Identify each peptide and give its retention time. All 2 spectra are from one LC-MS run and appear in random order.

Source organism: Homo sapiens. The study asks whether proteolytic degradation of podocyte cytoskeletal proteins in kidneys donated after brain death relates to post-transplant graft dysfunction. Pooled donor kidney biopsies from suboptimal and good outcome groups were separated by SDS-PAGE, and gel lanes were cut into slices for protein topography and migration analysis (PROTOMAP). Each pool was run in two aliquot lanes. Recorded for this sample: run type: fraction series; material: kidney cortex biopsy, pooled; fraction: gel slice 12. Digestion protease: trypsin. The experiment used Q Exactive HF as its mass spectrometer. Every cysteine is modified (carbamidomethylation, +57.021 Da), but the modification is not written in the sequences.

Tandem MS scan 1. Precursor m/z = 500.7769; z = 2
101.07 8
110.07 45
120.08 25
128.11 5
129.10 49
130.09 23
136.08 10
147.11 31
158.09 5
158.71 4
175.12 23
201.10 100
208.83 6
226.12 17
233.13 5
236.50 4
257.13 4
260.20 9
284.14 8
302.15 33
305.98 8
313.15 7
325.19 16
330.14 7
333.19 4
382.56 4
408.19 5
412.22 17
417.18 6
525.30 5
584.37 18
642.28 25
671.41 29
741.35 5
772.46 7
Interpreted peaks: 101.07 is immonium Q | 129.10 is y1-H2O | 130.09 is y1-NH3 | 147.11 is y1 | 201.10 is a1 | 226.12 is int(PQ) | 260.20 is y2 | 302.15 is a2 | 313.15 is int(SPQ) | 325.19 is int(PQV) | 330.14 is b2 | 412.22 is int(SPQV) | 417.18 is b3 | 584.37 is y5 | 642.28 is b5 | 671.41 is y6 | 741.35 is b6 | 772.46 is y7
First choice: [Acetyl]-WTSPQVIK (90%)
Retention time: 36.3 min

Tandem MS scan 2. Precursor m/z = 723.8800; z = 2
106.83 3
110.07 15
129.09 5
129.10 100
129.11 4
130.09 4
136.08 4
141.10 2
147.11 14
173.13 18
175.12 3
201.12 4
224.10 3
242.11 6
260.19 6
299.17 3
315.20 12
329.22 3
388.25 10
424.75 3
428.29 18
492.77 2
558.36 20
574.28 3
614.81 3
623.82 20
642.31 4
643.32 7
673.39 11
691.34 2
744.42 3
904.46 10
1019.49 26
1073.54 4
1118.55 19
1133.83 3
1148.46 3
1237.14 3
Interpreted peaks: 129.10 is y1-H2O | 130.09 is y1-NH3 | 147.11 is y1 | 173.13 is a2 | 201.12 is b2 | 260.19 is y2 | 299.17 is int(GIGA) | 329.22 is b3 | 388.25 is y4 | 428.29 is b4 | 558.36 is y6 | 614.81 is y12-H2O²⁺ | 623.82 is y12²⁺ | 642.31 is b13-NH3²⁺ | 673.39 is y7 | 744.42 is y8 | 904.46 is y9 | 1019.49 is y10 | 1118.55 is y11
First choice: SLKVDCAN[Deamidated]GIGALK (99%)
Retention time: 40.0 min